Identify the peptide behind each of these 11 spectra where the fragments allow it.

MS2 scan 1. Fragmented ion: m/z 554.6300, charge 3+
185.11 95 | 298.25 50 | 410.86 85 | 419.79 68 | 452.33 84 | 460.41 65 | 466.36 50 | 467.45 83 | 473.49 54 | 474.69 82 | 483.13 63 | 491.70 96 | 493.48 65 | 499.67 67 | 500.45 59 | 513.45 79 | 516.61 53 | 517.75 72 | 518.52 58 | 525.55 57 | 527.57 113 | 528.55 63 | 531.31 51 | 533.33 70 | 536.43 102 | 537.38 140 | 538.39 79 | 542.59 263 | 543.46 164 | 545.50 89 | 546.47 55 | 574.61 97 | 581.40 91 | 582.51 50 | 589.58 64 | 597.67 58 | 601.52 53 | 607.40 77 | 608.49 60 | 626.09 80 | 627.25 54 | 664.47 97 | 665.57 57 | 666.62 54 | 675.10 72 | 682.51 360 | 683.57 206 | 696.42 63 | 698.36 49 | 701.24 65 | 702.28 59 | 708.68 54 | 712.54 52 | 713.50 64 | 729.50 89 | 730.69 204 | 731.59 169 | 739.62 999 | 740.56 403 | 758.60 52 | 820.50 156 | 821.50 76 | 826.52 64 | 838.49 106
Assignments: nothing assigned
Proposed peptides: no peptide assigned

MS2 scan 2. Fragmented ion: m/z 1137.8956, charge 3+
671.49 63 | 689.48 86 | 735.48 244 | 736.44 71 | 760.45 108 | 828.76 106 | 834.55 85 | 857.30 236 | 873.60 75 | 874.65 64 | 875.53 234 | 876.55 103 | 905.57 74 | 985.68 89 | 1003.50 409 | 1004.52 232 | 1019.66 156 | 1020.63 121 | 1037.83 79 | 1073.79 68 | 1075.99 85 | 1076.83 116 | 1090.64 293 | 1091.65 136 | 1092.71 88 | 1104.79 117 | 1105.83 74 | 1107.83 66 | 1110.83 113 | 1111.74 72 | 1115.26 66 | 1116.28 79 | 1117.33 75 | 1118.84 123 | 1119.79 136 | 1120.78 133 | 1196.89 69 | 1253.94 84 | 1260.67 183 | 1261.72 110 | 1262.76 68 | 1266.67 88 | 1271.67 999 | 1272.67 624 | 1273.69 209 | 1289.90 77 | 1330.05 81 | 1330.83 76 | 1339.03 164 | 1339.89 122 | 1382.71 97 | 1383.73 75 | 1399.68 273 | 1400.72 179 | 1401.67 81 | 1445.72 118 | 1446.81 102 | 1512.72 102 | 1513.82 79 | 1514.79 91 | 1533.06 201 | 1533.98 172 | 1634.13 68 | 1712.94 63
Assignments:
735.48 y7
736.44 y7 13C
828.76 y17^2
834.55 y8
857.30 y18^2
905.57 y9
1019.66 y10
1020.63 y10 13C
1075.99 b22^2
1090.64 y11
1091.65 y11 13C
1104.79 b23^2
1196.89 b25^2
1253.94 b26^2
1260.67 y13
1261.72 y13 13C
1266.67 b13
1339.03 b28^2
1445.72 y15
1446.81 y15 13C
1533.06 b32^2
1712.94 y18
Proposed peptides:
- TPGHPEVGYTAGVETTTGPLGQGIANAVGM[+15.9949]AIAEK isolated at M+1 (0.80)
- anything else (0.20)

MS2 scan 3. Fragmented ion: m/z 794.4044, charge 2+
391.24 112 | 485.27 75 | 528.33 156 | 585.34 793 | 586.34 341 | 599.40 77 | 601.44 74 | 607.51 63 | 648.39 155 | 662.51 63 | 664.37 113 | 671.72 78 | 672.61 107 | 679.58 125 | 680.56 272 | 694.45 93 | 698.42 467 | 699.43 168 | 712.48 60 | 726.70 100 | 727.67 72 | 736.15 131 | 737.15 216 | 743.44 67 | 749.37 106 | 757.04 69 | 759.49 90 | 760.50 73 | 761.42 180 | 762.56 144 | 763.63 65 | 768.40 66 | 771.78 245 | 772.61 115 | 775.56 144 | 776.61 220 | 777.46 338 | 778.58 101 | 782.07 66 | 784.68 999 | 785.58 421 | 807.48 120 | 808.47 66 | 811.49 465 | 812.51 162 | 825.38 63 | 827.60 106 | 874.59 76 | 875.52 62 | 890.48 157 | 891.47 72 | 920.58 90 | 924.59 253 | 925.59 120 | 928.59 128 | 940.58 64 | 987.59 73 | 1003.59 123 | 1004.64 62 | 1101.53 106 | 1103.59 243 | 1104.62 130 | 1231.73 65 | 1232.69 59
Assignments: nothing assigned
Proposed peptides: none found

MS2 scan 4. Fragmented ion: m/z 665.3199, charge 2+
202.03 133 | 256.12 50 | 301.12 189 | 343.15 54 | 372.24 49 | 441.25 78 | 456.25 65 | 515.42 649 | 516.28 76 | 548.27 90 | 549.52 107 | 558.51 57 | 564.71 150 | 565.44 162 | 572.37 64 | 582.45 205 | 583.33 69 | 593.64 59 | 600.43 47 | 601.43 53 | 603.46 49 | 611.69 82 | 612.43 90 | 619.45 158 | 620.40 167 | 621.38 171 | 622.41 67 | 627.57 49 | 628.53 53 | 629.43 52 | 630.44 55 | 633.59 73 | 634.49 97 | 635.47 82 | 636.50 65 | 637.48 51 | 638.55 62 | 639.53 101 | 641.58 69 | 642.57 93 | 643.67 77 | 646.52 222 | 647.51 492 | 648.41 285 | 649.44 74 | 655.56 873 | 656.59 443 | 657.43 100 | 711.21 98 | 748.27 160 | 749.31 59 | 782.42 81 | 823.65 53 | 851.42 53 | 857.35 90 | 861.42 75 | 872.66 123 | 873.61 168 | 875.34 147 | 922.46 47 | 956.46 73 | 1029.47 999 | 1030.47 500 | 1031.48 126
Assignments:
202.03 b2
301.12 b3
441.25 a5
515.42 y9^2
548.27 y4
564.71 y10^2
711.21 b7
748.27 y6
749.31 y6 13C
782.42 b8
861.42 y7
1029.47 y9
1030.47 y9 13C
Proposed peptides:
- SNVPALEAC[+57.0215]P[+15.9949]QK (0.75)
- anything else (0.25)

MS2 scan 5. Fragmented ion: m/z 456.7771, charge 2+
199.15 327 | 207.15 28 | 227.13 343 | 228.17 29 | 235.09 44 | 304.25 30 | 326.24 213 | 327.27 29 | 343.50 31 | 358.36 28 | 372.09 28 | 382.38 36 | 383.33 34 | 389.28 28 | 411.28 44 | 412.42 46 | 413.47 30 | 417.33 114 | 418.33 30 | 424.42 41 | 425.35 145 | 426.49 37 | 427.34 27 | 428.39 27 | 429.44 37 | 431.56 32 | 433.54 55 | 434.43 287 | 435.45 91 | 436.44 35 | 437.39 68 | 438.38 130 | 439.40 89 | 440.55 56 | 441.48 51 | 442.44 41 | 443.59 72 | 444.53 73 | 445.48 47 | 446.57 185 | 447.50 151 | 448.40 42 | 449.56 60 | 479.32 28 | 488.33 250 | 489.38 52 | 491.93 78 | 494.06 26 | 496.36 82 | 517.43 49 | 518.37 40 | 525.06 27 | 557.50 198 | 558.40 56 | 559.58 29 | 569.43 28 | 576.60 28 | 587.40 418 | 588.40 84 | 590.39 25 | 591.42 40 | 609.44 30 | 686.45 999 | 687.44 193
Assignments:
199.15 a2
227.13 b2
304.25 y2
326.24 b3
417.33 y3
418.33 y3 13C
425.35 b4
426.49 b4 13C
488.33 y4
489.38 y4 13C
496.36 b5
569.43 y5-H2O
587.40 y5
588.40 y5 13C
591.42 b6-H2O
609.44 b6
686.45 y6
687.44 y6 13C
Proposed peptides:
- [+26.0157]-SIVVAIER (0.80)
- anything else (0.20)

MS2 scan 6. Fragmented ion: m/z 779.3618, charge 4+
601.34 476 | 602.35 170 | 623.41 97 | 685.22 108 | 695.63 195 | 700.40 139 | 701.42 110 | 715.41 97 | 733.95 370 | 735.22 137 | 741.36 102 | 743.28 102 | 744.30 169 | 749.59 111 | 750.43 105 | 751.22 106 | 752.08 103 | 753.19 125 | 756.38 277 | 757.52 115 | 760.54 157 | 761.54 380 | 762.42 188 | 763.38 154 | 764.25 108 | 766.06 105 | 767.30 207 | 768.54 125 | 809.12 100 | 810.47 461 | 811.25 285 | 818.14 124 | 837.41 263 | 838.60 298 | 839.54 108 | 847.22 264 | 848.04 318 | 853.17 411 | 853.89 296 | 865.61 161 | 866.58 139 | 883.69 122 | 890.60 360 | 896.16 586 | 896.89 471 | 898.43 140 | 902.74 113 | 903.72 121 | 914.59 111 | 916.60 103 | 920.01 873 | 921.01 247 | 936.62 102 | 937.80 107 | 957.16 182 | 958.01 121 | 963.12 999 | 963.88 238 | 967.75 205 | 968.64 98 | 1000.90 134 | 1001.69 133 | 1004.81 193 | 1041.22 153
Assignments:
601.34 y5
602.35 y5 13C
685.22 b6
700.40 y6
733.95 y19^3
810.47 y21^3
837.41 y7
853.17 y22^3
936.62 y8
963.12 y25^3
Proposed peptides:
- LNEAEQVMDM[+15.9949]FGDHFGLNIVHVPAEER isolated at M+1 (0.30)
- LNEAEQVMDM[+15.9949]FGDHFGLN[+0.9840]IVHVPAEER (0.20)
- LNEAEQVM[+15.9949]DMFGDHFGLN[+0.9840]IVHVPAEER (0.15)
- LN[+0.9840]EAEQVMDM[+15.9949]FGDHFGLNIVHVPAEER (0.05)
- anything else (0.30)

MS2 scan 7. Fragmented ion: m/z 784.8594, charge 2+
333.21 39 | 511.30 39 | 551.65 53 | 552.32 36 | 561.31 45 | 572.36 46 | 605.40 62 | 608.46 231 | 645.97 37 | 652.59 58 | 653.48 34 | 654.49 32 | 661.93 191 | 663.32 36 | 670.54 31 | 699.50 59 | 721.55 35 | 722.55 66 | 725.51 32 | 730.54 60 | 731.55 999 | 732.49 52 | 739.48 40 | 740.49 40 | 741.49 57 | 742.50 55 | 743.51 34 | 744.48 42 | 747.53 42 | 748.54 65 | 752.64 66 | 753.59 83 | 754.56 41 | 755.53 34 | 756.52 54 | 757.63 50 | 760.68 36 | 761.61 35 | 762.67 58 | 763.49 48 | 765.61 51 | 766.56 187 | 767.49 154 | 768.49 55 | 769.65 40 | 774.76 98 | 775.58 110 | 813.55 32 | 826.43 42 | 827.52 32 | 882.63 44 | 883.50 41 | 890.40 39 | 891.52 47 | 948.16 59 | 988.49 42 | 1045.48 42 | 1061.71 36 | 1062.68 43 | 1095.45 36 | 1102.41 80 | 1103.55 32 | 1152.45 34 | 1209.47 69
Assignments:
333.21 y3
661.93 y13^2
663.32 y6
775.58 prec-H2O^2
1152.45 y11
1209.47 y12
Proposed peptides:
- FVIGGPM[+31.9898]GDC[+57.0215]GLTGR (0.40)
- anything else (0.60)

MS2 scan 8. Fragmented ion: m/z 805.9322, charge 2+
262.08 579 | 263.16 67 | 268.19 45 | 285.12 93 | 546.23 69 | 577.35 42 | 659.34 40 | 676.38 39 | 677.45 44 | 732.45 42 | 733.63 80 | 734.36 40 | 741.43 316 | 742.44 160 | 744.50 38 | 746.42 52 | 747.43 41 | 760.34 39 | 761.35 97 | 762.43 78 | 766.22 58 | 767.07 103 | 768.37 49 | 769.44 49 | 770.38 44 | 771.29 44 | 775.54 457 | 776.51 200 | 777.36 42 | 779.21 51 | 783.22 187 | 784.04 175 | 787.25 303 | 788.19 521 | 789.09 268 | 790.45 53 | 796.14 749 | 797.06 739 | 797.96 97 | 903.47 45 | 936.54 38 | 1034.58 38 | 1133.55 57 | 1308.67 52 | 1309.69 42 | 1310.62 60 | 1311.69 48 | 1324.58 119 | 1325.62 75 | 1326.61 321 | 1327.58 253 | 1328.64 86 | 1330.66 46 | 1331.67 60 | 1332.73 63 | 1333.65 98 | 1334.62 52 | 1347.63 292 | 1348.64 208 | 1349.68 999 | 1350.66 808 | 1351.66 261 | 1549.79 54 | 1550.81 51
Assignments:
262.08 y2
268.19 b2-NH3
285.12 b2
577.35 y5
659.34 y6-NH3
676.38 y6
775.54 y7
776.51 y7 13C
903.47 y8
1034.58 b8
1133.55 b9
1308.67 y11-H2O
1326.61 y11
1327.58 y11 13C
1331.67 b11-H2O
1332.73 b11-NH3
1349.68 b11
1350.66 b11 13C
Proposed peptides:
- KRP[+15.9949]FYQVVVTDSR (0.70)
- anything else (0.30)

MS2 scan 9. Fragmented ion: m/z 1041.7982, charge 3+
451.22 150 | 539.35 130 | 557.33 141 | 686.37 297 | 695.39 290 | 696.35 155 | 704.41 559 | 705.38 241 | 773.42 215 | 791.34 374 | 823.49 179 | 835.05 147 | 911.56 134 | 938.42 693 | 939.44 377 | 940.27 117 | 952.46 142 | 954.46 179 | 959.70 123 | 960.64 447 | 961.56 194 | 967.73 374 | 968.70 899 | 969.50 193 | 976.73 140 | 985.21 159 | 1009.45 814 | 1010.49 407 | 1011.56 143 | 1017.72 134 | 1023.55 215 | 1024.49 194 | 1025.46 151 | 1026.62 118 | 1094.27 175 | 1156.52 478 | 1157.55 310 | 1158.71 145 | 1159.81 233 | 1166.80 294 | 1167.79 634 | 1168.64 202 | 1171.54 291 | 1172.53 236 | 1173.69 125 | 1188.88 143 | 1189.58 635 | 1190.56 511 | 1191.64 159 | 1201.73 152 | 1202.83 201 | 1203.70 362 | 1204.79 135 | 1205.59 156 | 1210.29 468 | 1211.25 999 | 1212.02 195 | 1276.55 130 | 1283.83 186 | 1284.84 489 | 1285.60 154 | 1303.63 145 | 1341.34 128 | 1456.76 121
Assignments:
451.22 y3
539.35 b6-H2O
557.33 b6
686.37 b7-H2O
695.39 y11^2
704.41 b7
705.38 b7 13C
773.42 b8-H2O
791.34 b8
1017.72 y17^2
1171.54 y9
1172.53 y9 13C
1189.58 b12
1190.56 b12 13C
1201.73 y21-H2O^2
1210.29 y21^2
1456.76 b15
Proposed peptides:
- GGDITLFSPSDVPGLYDAFFADQ[+0.9840]EEFER (0.55)
- GGDITLFSPSDVPGLYDAFFADQEEFER isolated at M+1 (0.15)
- anything else (0.30)
A deamidated peptide is hard to tell from a heavier isotope of the unmodified one.

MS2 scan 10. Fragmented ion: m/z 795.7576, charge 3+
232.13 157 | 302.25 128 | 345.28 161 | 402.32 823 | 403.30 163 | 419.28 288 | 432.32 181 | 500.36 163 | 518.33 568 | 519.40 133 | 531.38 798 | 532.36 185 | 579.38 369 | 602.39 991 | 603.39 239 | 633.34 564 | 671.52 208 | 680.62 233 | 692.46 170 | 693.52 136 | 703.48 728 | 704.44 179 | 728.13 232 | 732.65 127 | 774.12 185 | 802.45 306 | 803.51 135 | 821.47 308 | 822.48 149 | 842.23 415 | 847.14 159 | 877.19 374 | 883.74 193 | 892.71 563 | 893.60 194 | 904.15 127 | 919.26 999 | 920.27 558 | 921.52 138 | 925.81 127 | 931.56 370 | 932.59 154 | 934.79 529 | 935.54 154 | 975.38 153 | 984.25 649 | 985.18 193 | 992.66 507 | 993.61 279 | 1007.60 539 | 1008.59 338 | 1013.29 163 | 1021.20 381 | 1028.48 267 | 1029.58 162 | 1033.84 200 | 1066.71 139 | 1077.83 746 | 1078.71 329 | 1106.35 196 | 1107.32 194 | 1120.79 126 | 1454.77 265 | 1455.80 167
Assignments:
232.13 y2
302.25 b3-H2O
345.28 y3
402.32 y4
403.30 y4 13C
419.28 b4
500.36 b5-H2O
518.33 b5
519.40 b5 13C
531.38 y5
532.36 y5 13C
602.39 y6
603.39 y6 13C
633.34 b6
671.52 b13^2
703.48 y7
704.44 y7 13C
728.13 b14^2
802.45 y8
803.51 y8 13C
842.23 b16^2
877.19 y17^2
883.74 b17-H2O^2
892.71 b17^2
919.26 b18-H2O^2
931.56 y9
932.59 y9 13C
934.79 y18^2
984.25 y19^2
992.66 b19^2
1021.20 b20^2
1028.48 b10
1029.58 b10 13C
1033.84 y20^2
1077.83 b21^2
1106.35 b22^2
1454.77 b14
1455.80 b14 13C
Proposed peptides:
- ATFVVDPQGIIQ[+0.9840]AIEVTAEGIGR (0.70)
- ATFVVDPQ[+0.9840]GIIQAIEVTAEGIGR (0.25)
These differ only in where the modification sits.

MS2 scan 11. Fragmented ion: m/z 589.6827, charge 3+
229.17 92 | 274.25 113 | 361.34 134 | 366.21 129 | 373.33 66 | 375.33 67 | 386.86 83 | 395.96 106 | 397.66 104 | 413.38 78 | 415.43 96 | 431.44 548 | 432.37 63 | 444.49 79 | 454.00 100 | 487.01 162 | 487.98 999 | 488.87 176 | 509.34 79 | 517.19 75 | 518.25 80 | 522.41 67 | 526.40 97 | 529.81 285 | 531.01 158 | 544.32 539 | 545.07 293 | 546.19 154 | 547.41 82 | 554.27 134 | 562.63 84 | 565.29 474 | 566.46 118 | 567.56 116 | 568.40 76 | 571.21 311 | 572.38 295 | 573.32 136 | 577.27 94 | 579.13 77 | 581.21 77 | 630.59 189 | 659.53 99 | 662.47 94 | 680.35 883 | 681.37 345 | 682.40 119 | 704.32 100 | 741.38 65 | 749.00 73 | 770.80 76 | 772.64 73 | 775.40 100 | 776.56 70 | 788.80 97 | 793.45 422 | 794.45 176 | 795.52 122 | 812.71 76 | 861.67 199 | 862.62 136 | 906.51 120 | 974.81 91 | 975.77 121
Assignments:
274.25 y2
361.34 y3
366.21 b3
431.44 b8^2
454.00 y8^2
487.98 b9^2
544.32 b10^2
565.29 y5
566.46 y5 13C
630.59 b12^2
659.53 b6-H2O
680.35 y6
681.37 y6 13C
749.00 y14-H2O^2
772.64 b7-H2O
775.40 y7-H2O
793.45 y7
794.45 y7 13C
861.67 b8
862.62 b8 13C
906.51 y8
974.81 b9
Proposed peptides:
- [+26.0157]-ILLPLTLAILDGM[+15.9949]SVR (0.55)
- anything else (0.45)

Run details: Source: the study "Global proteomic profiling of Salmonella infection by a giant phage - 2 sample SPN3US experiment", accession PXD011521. Cells pelleted and boiled in SDS buffer; SDS-PAGE with six gel slices per lane; TCEP reduction, iodoacetamide alkylation, trypsin digestion; label-free HPLC-ESI-MS/MS on an LTQ Orbitrap Velos Pro. Peptides were generated by digestion with trypsin. The instrument was LTQ Orbitrap Velos. MS2 resolution: low (0.5 m/z tolerance).